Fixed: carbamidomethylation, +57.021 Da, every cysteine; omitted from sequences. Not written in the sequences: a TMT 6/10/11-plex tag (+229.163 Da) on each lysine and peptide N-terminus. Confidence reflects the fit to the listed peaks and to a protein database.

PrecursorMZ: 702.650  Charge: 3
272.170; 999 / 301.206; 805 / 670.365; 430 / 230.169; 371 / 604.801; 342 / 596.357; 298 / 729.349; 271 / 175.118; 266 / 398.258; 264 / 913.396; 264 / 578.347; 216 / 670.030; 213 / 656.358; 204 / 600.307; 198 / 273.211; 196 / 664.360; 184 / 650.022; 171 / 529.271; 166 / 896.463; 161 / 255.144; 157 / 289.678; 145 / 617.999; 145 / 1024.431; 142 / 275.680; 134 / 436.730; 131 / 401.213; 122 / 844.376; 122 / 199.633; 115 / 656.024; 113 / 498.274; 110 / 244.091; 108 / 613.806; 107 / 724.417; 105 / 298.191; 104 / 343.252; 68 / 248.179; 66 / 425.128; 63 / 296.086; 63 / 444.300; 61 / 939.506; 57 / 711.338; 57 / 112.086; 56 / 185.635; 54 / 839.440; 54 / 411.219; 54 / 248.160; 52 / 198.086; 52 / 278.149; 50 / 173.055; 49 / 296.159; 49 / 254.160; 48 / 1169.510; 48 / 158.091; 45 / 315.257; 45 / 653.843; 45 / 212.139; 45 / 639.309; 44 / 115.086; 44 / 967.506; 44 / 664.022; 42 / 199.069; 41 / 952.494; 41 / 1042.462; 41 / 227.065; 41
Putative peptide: APPTQDGAQS[Phospho]DEAQEPR
How sure: 99%
Molecular formula: C80[13C]4H134N24[15N]O36P; Calculated monoisotopic mass: 2104.9265 Da; Backbone bonds with an ion: 14 of 16; Source protein: VIT domain-containing protein (CHLRE_06g297800v5, A0A2K3DQQ3); Protein's organism: Chlamydomonas reinhardtii; Measured neutral mass: 2104.928 Da; Order taken from the database: P3-T4, Q9-S10
Fragment assignments: 272.17 y2+; 301.21 b1+; 230.17 intact tag; 596.36 b4+; 729.35 y6+; 175.12 y1+; 398.26 b2+; 913.40 y8-H3PO4+; 578.35 b4-H2O+; 600.31 y5+; 273.21 a1+; 529.27 y4+; 896.46 b7+; 255.14 y2-NH3+; 401.21 y3+; 844.38 y7+; 244.09 QD internal; 724.42 b5+; 939.51 a8+; 711.34 y6-H2O+; 112.09 Imm-R-NH3; 839.44 b6+; 278.15 PPT-H2O internal; 173.06 DG internal; 296.16 PPT internal; 254.16 y2-H2O+; 1169.51 y11-H3PO4+; 158.09 y1-NH3+; 967.51 b8+

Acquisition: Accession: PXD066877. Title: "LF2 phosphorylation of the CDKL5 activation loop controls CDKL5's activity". Biological source: Chlamydomonas reinhardtii. Sample details: method: TMT 6-plex, Q Exactive Plus. Proteins were proteolysed with trypsin. Frag. method: HCD.